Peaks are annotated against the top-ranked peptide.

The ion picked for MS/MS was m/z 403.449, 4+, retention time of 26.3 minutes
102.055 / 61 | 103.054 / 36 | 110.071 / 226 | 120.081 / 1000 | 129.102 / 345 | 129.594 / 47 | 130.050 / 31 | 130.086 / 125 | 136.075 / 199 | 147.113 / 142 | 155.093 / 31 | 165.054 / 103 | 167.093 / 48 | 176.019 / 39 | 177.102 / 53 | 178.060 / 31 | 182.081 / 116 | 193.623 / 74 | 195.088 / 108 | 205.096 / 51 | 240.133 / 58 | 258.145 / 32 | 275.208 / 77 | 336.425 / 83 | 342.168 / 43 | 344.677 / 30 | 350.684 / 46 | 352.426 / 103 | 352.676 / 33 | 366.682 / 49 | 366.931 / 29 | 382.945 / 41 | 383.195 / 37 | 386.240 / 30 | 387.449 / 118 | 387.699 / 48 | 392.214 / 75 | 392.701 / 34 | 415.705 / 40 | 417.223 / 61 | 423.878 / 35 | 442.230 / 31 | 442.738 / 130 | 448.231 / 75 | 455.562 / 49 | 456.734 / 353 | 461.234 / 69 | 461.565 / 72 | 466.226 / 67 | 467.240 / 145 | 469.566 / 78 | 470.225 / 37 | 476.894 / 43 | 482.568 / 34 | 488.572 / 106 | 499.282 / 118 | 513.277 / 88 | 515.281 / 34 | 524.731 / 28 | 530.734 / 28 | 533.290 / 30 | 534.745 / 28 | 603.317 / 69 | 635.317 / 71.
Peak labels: immonium F (120.081), y1-H2O (129.102), immonium H (110.071), y1 (147.113), y1-NH3 (130.086), prec-CH4SO(4+) (387.449), GH internal (195.088), y12(3+) (488.572), y11(4+) (352.426), y11(3+) (469.566), y2 (275.208), y3-H2O(2+) (193.623), y10(2+) (635.317), y10-CH4SO(2+) (603.317), b8(2+) (466.226), immonium E (102.055), a2 (177.102), b2 (205.096), y12(4+) (366.682), prec-CH4SO(4+) iso1 (387.699), GH-CO internal (167.093), y2-NH3(2+) (129.594), b7(2+) (415.705), y10(3+) (423.878), y4-H2O (515.281), y11(4+) iso1 (352.676), y4-H2O(2+) (258.145), y3-H2O (386.240), y4 (533.290), y12(4+) iso1 (366.931), b9-H2O(2+) (530.734)
Ranking:
1. FGHGRFQTM(+15.99)EEKK (high)
PTMs: oxidation on M9; Calculated mass: 1609.7671 Da; Matched intensity: 58%; Species: Homo sapiens; Order not fixed by the main ion series: G4-Q7

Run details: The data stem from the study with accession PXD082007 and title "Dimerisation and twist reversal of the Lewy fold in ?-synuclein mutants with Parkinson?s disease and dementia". Sample organism: Homo sapiens. Sample details: material: brain; extract: sarkosyl-insoluble fraction; method: label-free LC-MS/MS, Q Exactive Plus. Protease for the digest: trypsin. Acquired with HCD fragmentation.